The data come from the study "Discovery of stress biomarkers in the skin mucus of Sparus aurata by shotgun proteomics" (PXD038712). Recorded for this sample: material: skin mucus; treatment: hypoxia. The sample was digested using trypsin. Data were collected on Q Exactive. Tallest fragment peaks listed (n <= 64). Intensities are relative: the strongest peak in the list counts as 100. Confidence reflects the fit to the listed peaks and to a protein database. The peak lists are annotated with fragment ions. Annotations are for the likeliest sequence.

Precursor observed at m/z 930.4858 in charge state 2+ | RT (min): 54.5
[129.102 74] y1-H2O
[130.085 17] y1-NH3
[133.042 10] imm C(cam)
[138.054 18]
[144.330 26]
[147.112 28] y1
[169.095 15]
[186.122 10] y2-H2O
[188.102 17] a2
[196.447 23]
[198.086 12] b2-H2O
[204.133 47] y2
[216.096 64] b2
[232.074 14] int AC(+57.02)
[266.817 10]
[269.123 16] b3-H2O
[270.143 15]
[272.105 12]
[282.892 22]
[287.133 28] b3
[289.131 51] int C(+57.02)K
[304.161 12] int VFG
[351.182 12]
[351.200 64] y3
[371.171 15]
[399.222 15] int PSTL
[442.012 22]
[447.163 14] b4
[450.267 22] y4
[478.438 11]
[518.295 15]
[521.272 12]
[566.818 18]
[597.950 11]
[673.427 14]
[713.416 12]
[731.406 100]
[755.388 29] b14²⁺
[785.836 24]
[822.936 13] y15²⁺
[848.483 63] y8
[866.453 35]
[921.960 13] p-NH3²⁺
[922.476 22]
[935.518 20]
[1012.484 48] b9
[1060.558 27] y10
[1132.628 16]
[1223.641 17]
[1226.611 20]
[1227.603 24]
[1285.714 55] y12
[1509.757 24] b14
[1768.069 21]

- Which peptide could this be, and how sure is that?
  1. NTAC(+57.02)KPKPDPSTLVFGK	0.99

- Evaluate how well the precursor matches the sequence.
  theoretical_mz=930.4878; error=-2.2 ppm.

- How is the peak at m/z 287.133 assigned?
  Peak m/z 287.133 -> b3: the first 3 residues (NTA), charge 1+.

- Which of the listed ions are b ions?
  b2, b3, b4, b9 and b14.